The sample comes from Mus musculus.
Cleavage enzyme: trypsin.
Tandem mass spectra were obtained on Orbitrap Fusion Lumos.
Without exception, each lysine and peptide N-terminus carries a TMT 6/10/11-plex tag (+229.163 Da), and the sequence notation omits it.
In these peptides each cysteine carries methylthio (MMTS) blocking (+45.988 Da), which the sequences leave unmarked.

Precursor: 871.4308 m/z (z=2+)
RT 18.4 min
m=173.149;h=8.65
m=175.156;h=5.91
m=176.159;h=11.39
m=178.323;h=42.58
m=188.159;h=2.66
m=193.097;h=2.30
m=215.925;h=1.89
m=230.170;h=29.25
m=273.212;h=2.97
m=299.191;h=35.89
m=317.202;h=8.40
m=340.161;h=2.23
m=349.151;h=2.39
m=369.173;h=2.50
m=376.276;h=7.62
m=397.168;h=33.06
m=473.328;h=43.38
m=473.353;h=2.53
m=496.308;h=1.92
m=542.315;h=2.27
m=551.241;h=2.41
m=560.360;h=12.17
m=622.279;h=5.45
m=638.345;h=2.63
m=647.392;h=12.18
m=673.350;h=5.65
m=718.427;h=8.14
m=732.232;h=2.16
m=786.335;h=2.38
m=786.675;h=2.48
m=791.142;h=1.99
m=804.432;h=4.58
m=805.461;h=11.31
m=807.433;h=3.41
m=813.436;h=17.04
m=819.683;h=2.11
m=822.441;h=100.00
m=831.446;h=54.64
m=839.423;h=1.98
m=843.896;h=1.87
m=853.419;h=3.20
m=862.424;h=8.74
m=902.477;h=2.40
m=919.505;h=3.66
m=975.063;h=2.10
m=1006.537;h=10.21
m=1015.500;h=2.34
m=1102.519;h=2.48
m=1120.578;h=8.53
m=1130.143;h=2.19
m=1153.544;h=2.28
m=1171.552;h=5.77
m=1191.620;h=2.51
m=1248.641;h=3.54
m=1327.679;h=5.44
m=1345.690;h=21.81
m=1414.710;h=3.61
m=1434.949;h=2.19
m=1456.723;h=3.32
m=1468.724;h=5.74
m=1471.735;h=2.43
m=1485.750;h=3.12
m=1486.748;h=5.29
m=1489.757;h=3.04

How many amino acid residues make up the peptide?
Peptide length = 13 residues.

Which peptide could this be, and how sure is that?
S(+79.97)PGANSNSASSPK
Conf.: 99%

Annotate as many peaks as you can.
cleaved tag 230.170, PGAN internal 340.161, a1 369.173, y1 376.276, b1 397.168, y2 473.328, b3 551.241, y3 560.360, b4 622.279, b5-H3PO4 638.345, y4 647.392, y12++ 673.350, y5 718.427, y6 805.461, p-H3PO4++ 822.441, b7-H3PO4 839.423, p-H2O++ 862.424, y7-NH3 902.477, y7 919.505, y8 1006.537, y9 1120.578, b11-H3PO4 1171.552, y10 1191.620, y11 1248.641, y12-H2O 1327.679, y12 1345.690

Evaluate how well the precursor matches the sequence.
Error in ppm: +1.2 (calculated m/z 871.4297).

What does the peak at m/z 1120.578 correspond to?
Peak m/z 1120.578 -> y9: the last 9 residues (NSNSASSPK), charge 1+.

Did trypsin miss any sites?
Missed cleavages: none.

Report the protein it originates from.
Nascent polypeptide-associated complex subunit alpha, muscle-specific form (Naca, P70670), residues 1807 to 1819.